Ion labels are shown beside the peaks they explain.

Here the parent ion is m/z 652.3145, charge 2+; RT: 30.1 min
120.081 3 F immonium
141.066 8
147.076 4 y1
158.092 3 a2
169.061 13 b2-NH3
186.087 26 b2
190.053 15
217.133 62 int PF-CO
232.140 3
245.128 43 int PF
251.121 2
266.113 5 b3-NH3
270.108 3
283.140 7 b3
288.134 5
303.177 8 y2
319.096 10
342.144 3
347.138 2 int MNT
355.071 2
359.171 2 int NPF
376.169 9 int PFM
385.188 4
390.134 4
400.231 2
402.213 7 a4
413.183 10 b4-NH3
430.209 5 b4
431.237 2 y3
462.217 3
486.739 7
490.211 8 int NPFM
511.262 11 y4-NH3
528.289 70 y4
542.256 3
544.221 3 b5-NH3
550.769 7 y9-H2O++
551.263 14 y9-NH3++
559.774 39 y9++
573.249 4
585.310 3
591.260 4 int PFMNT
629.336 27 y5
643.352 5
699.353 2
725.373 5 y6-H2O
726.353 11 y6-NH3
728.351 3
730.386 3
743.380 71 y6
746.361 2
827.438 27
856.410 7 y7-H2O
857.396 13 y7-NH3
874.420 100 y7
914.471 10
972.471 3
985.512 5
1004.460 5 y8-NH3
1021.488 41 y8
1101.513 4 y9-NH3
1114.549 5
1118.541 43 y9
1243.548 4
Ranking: {"ANPFMNTPQRQ": "confident, 99%"}
Molecular formula: C55H86N18O17S
Bond coverage: 9 of 10
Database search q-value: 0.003
Precursor neutral mass: 1302.614 Da
Termini: one end was not made by the enzyme

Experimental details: The digest was prepared with trypsin. The instrument in this experiment was Orbitrap Fusion.